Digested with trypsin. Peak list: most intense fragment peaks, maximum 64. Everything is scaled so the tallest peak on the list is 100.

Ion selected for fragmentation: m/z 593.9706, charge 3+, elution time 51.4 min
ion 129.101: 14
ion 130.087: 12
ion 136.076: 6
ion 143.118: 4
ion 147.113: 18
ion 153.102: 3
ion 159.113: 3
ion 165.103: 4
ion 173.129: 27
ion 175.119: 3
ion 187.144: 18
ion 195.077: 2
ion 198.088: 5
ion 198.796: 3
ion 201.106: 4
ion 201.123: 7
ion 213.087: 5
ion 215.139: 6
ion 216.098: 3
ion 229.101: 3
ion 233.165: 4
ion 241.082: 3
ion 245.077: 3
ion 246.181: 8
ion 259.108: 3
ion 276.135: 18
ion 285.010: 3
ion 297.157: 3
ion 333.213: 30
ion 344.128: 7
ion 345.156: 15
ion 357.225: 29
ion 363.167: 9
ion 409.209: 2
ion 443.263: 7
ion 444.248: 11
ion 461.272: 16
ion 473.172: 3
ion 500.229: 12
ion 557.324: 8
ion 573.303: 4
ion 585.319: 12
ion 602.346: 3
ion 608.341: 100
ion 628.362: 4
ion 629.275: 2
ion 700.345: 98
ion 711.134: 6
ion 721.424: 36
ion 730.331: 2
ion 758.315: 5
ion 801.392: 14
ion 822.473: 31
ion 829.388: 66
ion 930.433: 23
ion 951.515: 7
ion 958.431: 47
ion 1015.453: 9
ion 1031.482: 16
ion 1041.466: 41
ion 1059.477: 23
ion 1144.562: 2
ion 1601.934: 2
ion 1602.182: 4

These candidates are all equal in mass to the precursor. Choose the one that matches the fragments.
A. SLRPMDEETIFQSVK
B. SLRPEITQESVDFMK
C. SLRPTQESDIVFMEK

A
Counting the matched b and y ions gives 15 for A, 3 for B and 3 for C.

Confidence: high
Peak labels:
147.113,y1
246.181,y2
333.213,y3
461.272,y4
608.341,y5
721.424,y6
822.473,y7
951.515,y8
201.123,b2
357.225,b3
585.319,b5
700.345,b6
829.388,b7
958.431,b8
1059.477,b9
129.101,y1-H2O
130.087,y1-NH3
443.263,y4-H2O
444.248,y4-NH3
1041.466,b9-H2O
173.129,a2
557.324,a5
801.392,a7
930.433,a8
1031.482,a9
187.144,internal TI-CO
198.088,internal QS-H2O
201.106,internal PM-CO
215.139,internal TI
216.098,internal QS
229.101,internal PM
245.077,internal DE
276.135,internal FQ
344.128,internal PMD
345.156,internal FQS-H2O
363.167,internal FQS
473.172,internal PMDE
500.229,internal RPMD